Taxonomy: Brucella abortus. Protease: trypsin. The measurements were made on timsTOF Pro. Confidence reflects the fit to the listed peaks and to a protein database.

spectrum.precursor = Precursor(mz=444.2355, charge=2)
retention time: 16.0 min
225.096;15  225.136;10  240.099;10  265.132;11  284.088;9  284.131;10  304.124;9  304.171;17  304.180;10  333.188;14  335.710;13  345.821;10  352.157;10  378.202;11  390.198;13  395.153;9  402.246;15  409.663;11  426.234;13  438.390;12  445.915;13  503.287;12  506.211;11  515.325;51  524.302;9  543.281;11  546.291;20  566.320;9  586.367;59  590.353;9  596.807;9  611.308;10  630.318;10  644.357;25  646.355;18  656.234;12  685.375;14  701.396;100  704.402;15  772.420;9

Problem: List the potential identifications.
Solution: DADALVQR
Confidence: firm

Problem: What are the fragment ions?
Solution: 284.088 (b3-18); 378.202 (y7-17^2); 402.246 (y3); 515.325 (y4); 586.367 (y5); 701.396 (y6); 772.420 (y7)

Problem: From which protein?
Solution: Phage-related protein (BruAb1_1862, Q57B10), residues 422 to 429.

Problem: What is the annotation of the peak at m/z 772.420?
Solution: m/z 772.420 is labelled y7, which refers to the last 7 residues (ADALVQR), charge 1+.